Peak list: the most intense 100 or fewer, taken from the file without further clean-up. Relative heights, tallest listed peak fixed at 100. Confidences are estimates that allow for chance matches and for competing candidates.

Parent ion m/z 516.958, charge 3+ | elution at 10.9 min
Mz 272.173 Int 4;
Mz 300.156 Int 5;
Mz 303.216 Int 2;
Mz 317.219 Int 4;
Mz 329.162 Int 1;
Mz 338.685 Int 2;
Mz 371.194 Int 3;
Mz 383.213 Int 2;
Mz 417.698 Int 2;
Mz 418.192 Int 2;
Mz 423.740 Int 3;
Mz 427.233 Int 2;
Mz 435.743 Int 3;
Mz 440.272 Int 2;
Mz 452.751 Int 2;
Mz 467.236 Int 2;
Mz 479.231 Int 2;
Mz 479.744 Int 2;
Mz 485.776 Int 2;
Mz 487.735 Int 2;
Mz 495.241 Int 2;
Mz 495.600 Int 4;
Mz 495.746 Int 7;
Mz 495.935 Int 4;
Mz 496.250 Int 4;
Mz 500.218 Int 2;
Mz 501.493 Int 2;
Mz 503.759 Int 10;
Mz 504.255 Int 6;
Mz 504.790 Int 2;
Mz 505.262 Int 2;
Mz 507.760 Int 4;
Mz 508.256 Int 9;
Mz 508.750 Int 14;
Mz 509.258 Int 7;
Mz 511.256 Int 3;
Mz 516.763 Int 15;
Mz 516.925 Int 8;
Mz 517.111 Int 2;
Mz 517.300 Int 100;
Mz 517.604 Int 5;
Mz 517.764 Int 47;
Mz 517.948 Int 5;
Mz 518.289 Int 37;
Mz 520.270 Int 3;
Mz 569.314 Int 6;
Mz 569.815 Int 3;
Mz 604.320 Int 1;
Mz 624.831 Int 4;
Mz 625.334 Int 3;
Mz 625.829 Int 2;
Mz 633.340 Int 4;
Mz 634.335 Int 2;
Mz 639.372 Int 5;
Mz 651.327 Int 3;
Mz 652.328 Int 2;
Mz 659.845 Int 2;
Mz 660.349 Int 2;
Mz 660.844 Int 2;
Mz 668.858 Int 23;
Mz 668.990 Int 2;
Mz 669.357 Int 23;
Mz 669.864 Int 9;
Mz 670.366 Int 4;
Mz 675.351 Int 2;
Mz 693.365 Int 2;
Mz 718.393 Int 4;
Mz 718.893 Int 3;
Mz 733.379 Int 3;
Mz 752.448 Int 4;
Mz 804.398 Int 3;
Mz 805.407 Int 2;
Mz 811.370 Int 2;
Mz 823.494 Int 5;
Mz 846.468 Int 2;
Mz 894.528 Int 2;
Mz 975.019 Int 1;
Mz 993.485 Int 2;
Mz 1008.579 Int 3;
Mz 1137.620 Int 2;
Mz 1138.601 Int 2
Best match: LVAQENAALAQHKR (prob. 99%)
Modifications: none
Elemental formula: C66H113N23O20
Theoretical neutral mass: 1547.8532 Da
Intensity explained: 23%
Backbone bonds with an ion: 11 of 13
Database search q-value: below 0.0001
Organism: Myxococcus xanthus
Order not fixed by the main ion series: A10-Q11, K13-R14
Fragment matches: 303.216 y2, 440.272 y3, 639.372 y5, 752.448 y6, 823.494 y7, 894.528 y8, 1008.579 y9, 504.790 y9^2+, 1137.620 y10, 569.314 y10^2+, 633.340 y11^2+, 668.858 y12^2+, 718.393 y13^2+, 624.831 y11-NH3^2+, 659.845 y12-H2O^2+, 660.349 y12-NH3^2+, 569.815 y10^2+ M+1, 625.334 y11-NH3^2+ M+1, 669.357 y12^2+ M+1, 669.864 y12^2+ M+2, 670.366 y12^2+ M+3, 718.893 y13^2+ M+1

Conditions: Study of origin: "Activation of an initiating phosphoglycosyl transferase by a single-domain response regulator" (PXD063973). The sample was prepared from Myxococcus xanthus DK 1622. Sample details: strain: DK1622 background; material: cells. Proteins were digested with trypsin. Precursors were fragmented using HCD; instrument: Orbitrap Exploris 480.